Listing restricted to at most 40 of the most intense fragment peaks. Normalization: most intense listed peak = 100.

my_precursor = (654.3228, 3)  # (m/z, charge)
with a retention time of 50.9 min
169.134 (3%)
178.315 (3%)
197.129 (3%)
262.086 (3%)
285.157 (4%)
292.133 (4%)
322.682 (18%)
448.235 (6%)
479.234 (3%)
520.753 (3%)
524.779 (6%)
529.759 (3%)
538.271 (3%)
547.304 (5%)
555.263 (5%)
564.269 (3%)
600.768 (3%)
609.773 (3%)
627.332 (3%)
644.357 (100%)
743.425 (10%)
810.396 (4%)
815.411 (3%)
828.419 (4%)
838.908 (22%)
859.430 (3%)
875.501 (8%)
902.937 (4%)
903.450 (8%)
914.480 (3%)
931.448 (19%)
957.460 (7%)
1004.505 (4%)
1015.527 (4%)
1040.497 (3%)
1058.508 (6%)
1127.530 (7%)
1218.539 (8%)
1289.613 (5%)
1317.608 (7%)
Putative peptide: VGQGGARMAETC[+57.0215]VPVLRC[+57.0215]
Confidence: secure
PTMs: carbamidomethylation on C12 and carbamidomethylation on C18
Chemical formula: C79H137N27O25S3
Theoretical neutral mass: 1959.9441 Da
Error: +1.3 ppm
Matched intensity: 84%
Backbone bonds with an ion: 11 of 17
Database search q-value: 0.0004
Protein match: Uromodulin (UMOD, P07911)
Residues: 206-223
Observed mass: 1959.947 Da
Order not shown by the fragments: G5-A9, L16-C18
Marked peaks: VP-CO internal at 169.134; VP internal at 197.129; TC[+57.0215] internal at 262.086; b3 at 285.157; y5^2 at 322.682; y3 at 448.235; b10^2 at 479.234; b11-H2O^2 at 520.753; b11^2 at 529.759; y4 at 547.304; b12-H2O^2 at 600.768; b12^2 at 609.773; y5-NH3 at 627.332; y5 at 644.357; y6 at 743.425; y14^2 at 810.396; b9 at 828.419; y15^2 at 838.908; y16^2 at 902.937; y7 at 903.450; y17^2 at 931.448; b10 at 957.460; y8 at 1004.505; b11-H2O at 1040.497; b11 at 1058.508; b12 at 1218.539; a13 at 1289.613; b13 at 1317.608

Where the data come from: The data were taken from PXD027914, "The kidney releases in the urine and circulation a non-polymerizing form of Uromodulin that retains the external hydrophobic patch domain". Organism of origin: Homo sapiens. Proteins were proteolysed with chymotrypsin. The data were collected using HCD fragmentation.